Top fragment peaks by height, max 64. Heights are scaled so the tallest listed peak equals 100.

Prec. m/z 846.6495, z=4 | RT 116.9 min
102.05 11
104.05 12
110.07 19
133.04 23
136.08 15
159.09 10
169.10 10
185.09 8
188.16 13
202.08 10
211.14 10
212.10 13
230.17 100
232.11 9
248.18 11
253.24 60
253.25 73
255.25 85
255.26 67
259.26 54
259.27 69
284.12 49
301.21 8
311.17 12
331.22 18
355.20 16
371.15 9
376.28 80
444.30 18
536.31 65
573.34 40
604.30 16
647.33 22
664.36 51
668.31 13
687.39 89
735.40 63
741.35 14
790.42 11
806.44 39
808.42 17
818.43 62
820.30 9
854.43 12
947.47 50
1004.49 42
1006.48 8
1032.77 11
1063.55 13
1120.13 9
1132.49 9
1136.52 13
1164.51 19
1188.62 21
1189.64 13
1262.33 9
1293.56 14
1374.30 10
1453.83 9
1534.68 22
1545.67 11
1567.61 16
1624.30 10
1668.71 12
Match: [+229.1629]-TIENMEGC[+57.0215]ENC[+57.0215]VQTVNSPADVAAQC[+57.0215]K[+229.1629] (near certain, 99%)
Modifications: a TMT 6/10/11-plex tag on the N-terminus, carbamidomethylation on C8, carbamidomethylation on C11, carbamidomethylation on C25 and a TMT 6/10/11-plex tag on K26; Theoretical neutral mass: 3382.5667 Da; Error: +0.6 ppm; Backbone bonds with an ion: 15 of 25; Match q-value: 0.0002; Protein's organism: Mytilus galloprovincialis; Neutral mass: 3382.569 Da
Peaks accounted for: 230.17 (tag ion) | 687.39 (b4) | 376.28 (y1) | 536.31 (y2) | 735.40 (y4) | 818.43 (b5) | 664.36 (y3) | 947.47 (b6) | 284.12 (PAD internal) | 1004.49 (b7) | 573.34 (b3) | 806.44 (y5) | 133.04 (imm. C(cam)) | 647.33 (y3-NH3) | 1188.62 (y9) | 1164.51 (b8) | 444.30 (b2) | 331.22 (b1) | 1293.56 (b9) | 1136.52 (a8) | 104.05 (imm. M) | 102.05 (imm. E) | 202.08 (NS internal) | 169.10 (PA internal) | 371.15 (SPAD internal) | 185.09 (SP internal)

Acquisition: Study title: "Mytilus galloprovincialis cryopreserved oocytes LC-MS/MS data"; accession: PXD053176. Sample source (organism): Mytilus galloprovincialis. The protease used was trypsin. Run on LTQ Orbitrap Elite.